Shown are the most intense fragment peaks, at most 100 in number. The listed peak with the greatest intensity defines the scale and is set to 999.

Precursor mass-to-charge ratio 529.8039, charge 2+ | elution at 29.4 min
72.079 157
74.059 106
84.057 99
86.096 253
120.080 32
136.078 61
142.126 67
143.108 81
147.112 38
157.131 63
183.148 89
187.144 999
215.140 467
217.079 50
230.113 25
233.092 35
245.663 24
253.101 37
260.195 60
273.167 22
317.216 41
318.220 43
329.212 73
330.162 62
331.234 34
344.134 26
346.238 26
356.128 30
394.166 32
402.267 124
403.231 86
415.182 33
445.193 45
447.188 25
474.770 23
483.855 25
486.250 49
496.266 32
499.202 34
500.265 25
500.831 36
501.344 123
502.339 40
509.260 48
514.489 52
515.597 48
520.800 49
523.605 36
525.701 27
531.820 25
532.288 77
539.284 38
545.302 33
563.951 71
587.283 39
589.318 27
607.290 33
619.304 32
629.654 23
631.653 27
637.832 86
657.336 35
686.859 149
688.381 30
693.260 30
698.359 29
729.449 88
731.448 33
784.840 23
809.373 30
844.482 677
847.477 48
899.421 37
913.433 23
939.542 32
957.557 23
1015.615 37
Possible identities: {"TLDDLVAALK": "99%"}
Chemical formula: C47H83N11O16
Precursor mass error: -8.2 ppm
Cleavages seen: 9 of 9
Protein: Tricarboxylate transport protein TctC (PP_1418, Q88N00)
Order taken from the database: none
Fragment matches: y1 (147.112), y2 (260.195), y3 (331.234), y4 (402.267), y5 (501.344), y7 (729.449), y8 (844.482), y9 (957.557), b2 (215.140), b3 (330.162), b4 (445.193), b6 (657.336), y9-H2O (939.542), a1 (74.059), a2 (187.144), precursor-H2O 2+ (520.800), imm. V (72.079), imm. L/I (86.096)

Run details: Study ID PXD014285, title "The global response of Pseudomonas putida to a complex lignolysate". organism=Pseudomonas putida KT2440. Proteolysis was carried out with trypsin. For these measurements the instrument was 6550 iFunnel Q-TOF LC/MS.